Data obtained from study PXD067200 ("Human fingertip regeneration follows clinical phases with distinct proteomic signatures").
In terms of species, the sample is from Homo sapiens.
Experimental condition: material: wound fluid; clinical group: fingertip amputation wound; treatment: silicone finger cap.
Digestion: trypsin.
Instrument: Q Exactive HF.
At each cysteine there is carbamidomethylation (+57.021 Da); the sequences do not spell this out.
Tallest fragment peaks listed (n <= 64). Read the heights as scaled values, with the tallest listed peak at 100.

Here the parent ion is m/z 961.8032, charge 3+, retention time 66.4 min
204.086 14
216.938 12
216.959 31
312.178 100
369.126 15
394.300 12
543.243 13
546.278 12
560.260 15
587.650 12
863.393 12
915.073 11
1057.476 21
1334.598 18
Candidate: NTWSILHTQGALVQGGYGHSSVYDHR
Conf.: weak, 60%
Alternatives: none of these, weak, 40%
Neutral mass: 2882.388 Da
Matched peaks: 312.178 y2, 863.393 y7, 1057.476 y9, 1334.598 y12